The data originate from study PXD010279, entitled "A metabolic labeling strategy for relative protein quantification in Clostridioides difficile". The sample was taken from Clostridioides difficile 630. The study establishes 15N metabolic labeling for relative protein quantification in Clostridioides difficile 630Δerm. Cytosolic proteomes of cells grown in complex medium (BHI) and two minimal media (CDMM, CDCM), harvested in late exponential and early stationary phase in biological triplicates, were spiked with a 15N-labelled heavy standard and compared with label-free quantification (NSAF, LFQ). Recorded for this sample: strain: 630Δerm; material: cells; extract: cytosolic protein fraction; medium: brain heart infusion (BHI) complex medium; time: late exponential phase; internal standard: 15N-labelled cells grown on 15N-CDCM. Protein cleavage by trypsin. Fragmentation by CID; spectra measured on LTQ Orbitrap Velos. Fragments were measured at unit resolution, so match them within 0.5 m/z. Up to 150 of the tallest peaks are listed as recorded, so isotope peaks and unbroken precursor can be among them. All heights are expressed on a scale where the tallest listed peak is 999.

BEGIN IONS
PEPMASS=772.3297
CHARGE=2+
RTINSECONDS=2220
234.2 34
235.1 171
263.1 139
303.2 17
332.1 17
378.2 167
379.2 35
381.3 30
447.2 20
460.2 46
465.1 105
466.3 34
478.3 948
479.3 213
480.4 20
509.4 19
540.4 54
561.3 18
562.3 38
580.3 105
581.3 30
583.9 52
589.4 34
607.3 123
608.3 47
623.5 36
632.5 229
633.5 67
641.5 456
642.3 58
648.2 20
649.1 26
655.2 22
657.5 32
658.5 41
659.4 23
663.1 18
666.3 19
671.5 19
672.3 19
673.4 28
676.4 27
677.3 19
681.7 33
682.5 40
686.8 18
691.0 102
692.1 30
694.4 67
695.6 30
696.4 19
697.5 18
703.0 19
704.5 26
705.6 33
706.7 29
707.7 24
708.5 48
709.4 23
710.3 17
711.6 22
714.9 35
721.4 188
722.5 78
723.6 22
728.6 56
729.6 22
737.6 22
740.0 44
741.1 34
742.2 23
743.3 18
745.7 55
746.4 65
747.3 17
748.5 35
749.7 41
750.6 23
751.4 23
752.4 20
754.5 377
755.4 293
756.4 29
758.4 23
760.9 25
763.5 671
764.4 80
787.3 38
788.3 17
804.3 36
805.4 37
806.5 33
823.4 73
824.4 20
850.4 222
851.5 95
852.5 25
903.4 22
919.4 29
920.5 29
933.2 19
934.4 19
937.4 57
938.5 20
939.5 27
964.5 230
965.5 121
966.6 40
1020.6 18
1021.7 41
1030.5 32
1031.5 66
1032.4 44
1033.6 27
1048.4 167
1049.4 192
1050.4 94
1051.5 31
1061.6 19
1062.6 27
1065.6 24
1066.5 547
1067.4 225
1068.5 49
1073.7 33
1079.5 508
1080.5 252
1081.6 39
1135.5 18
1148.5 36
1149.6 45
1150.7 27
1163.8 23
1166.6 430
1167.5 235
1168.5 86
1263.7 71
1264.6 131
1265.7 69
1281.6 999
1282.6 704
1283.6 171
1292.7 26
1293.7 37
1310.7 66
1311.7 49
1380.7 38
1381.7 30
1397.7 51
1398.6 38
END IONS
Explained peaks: 1281.6: y11, 478.3: y4, 1282.6: y11 M+1, 763.5: prec-H2O++, 1066.5: b9, 1079.5: y9, 641.5: y11++, 1166.6: y10, 1080.5: y9 M+1, 1167.5: y10 M+1, 964.5: y8, 632.5: y11-H2O++, 1067.4: b9 M+1, 850.4: y7, 479.3: y4 M+1, 1049.4: b9-NH3, 721.4: y6, 235.1: a2, 378.2: b3, 1048.4: b9-H2O, 263.1: b2, 1264.6: y11-NH3, 607.3: y5, 965.5: y8 M+1, 465.1: b4, 580.3: b5, 691.0: y12++, 851.5: y7 M+1, 1050.4: b9-NH3 M+1, 722.5: y6 M+1, 823.4: b7, 1265.7: y11-NH3 M+1, 694.4: b6, 1310.7: b11, 937.4: b8, 1397.7: b12, 1311.7: b11 M+1, 608.3: y5 M+1, 562.3: b5-H2O, 1380.7: y12, 1398.6: b12 M+1, 805.4: b7-H2O, 1148.5: y10-H2O, 379.2: b3 M+1, 234.2: y2, 466.3: b4 M+1, 581.3: b5 M+1, 1381.7: y12 M+1, 381.3: y3, 919.4: b8-H2O, 676.4: b6-H2O, 824.4: b7 M+1, 938.5: b8 M+1
First choice: YVDSN(+0.98)NENEPFSK
Posterior probability: 90%
Also possible: YVDSNN(+0.98)ENEPFSK (prob. 10%)
These differ only in where the modification sits.
Mass error: -1.7 ppm | Explained intensity: 72% | Protein's organism: Clostridioides difficile | Observed mass: 1542.645 Da | Residues the ladder does not order: none